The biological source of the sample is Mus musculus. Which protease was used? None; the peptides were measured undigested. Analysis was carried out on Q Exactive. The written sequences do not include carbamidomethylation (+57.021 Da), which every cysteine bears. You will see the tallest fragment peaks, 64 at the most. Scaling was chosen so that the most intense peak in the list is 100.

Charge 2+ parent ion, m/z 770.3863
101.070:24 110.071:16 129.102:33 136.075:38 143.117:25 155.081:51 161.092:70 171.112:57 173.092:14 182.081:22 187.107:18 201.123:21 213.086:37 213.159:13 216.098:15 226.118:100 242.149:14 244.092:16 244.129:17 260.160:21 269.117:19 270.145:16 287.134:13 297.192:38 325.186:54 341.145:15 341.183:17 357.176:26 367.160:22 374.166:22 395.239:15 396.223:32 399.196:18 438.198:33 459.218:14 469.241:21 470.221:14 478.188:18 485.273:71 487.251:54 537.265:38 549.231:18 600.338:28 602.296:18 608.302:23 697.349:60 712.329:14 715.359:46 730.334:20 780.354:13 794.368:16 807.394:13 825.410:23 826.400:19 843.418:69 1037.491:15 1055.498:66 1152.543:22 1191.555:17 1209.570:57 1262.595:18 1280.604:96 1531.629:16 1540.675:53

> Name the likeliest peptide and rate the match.
1) ISSAQLDQPDPGAVAA	99%

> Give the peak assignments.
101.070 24 imm(Q)
110.071 16 n/a
129.102 33 n/a
136.075 38 n/a
143.117 25 int AV-CO
155.081 51 int PG
161.092 70 y2+
171.112 57 int AV
173.092 14 n/a
182.081 22 n/a
187.107 18 n/a
201.123 21 b2+
213.086 37 int PD
213.159 13 n/a
216.098 15 int DQ-CO
226.118 100 int QP
242.149 14 y3-H2O+
244.092 16 int DQ
244.129 17 n/a
260.160 21 y3+
269.117 19 n/a
270.145 16 b3-H2O+
287.134 13 int SAQ
297.192 38 n/a
325.186 54 int PGAV
341.145 15 int DQP
341.183 17 b4-H2O+
357.176 26 int QLD
367.160 22 int PDPG
374.166 22 int SSAQ
395.239 15 n/a
396.223 32 int PGAVA
399.196 18 n/a
438.198 33 int QPDP
459.218 14 n/a
469.241 21 b5-H2O+
470.221 14 b5-NH3+
478.188 18 n/a
485.273 71 y6+
487.251 54 b5+
537.265 38 int PDPGAV
549.231 18 n/a
600.338 28 b6+
602.296 18 n/a
608.302 23 n/a
697.349 60 y8+
712.329 14 n/a
715.359 46 b7+
730.334 20 n/a
780.354 13 n/a
794.368 16 n/a
807.394 13 y9-H2O+
825.410 23 y9+
826.400 19 n/a
843.418 69 b8+
1037.491 15 b10-H2O+
1055.498 66 b10+
1152.543 22 b11+
1191.555 17 b12-H2O+
1209.570 57 b12+
1262.595 18 b13-H2O+
1280.604 96 b13+
1531.629 16 n/a
1540.675 53 n/a

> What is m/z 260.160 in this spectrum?
What appears at m/z 260.160 is y3+, namely the last 3 residues (VAA), charge 1+.

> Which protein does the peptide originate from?
Triokinase/FMN cyclase (Tkfc, Q8VC30), residues 547 to 562.

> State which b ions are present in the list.
b2, b5, b6, b7, b8, b10, b11, b12 and b13.

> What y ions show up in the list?
y2, y3, y6, y8 and y9.